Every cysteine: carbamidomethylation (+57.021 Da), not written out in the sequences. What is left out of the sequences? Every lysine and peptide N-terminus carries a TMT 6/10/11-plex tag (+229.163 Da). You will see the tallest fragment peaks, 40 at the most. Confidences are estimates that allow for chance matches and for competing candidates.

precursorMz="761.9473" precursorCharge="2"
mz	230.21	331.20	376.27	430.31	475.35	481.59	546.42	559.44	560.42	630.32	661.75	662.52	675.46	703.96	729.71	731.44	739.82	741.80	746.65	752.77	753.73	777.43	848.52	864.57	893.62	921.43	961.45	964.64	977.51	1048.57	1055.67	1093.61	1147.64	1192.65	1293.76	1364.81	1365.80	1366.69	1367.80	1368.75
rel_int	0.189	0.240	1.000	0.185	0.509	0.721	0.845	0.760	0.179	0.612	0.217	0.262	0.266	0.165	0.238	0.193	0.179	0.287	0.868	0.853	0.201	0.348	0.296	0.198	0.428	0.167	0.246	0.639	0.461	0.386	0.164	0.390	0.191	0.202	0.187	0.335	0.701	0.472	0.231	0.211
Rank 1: TVEAFAEAVK (99%)
PTMs: only the fixed ones
Explained intensity: 63%
Bond coverage: 9 of 9
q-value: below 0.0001
Protein match: Protein mono-ADP-ribosyltransferase PARP14 (PARP14, Q460N5)
Position in protein: 966-975
Taxon: Homo sapiens
Order not fixed by the main ion series: none
What each peak is: y1 (376.27), y2 (475.35), y3 (546.42), y4 (675.46), y5 (746.65), y6 (893.62), y7 (964.64), y8 (1093.61), y9 (1192.65), b1 (331.20), b2 (430.31), b3 (559.44), b4 (630.32), b5 (777.43), b6 (848.52), b7 (977.51), b8 (1048.57), b9 (1147.64), precursor-H2O++ (752.77), b3 13C (560.42)

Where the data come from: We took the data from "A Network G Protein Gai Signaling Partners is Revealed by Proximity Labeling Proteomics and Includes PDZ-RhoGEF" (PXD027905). Sample origin: Homo sapiens. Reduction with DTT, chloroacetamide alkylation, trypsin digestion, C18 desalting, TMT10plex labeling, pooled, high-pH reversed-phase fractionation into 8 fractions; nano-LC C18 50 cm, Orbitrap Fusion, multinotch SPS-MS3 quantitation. Protease: trypsin. MS2 spectra: CID, acquired on Orbitrap Fusion. Fragment masses are of low resolution, good to about 0.5 m/z.